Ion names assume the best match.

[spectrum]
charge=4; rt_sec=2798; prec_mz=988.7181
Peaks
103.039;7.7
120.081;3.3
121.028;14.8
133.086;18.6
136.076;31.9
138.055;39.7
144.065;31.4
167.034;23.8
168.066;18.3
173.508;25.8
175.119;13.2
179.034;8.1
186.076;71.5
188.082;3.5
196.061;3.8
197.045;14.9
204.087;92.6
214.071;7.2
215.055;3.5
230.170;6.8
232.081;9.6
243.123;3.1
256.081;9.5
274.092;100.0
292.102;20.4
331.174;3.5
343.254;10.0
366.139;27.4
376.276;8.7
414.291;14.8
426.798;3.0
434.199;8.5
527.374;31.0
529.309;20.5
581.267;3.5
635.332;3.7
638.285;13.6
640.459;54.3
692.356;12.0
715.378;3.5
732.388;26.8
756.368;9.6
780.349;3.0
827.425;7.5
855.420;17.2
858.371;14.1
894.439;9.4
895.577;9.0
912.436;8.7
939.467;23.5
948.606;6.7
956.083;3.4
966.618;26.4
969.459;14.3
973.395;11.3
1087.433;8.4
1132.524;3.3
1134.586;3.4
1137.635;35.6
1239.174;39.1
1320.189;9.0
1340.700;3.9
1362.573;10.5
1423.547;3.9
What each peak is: {"138.06": "HexNAc fragment", "144.07": "HexNAc fragment", "168.07": "HexNAc-2H2O", "175.12": "y1+", "186.08": "HexNAc-H2O", "204.09": "HexNAc", "230.17": "intact tag", "274.09": "NeuAc-H2O", "292.10": "NeuAc", "343.25": "b1+", "366.14": "HexHexNAc", "414.29": "b2+", "527.37": "b3+", "529.31": "y5+", "640.46": "b4+", "895.58": "b7+", "948.61": "b8-H2O+", "966.62": "b8+", "1137.64": "Y0++", "1239.17": "Y1++"}
ID: [TMT6plex]-LAILPASAPPATSNPDPAVSR with O-linked sugar of composition HexNAc3Hex3NeuAc2 (+1677.587 Da); the site is not settled - very likely
Precursor neutral mass: 3950.843 Da

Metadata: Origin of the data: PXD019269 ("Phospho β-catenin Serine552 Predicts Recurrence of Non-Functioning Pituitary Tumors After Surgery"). The analysed material came from Homo sapiens. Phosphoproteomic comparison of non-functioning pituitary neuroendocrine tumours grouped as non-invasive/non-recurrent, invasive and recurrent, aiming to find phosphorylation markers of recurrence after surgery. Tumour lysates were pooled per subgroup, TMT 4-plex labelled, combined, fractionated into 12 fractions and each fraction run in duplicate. Sample details: material: pituitary tumour tissue; clinical group: non-functioning pituitary tumour; extract: TiO2 phosphopeptide enrichment; tmt channels: non-invasive/non-recurrent (126), invasive (127, 129), recurrent (130); fraction: bRPLC fraction 8. Digestion of the proteins employed trypsin. Instrument: LTQ Orbitrap; fragmentation: HCD.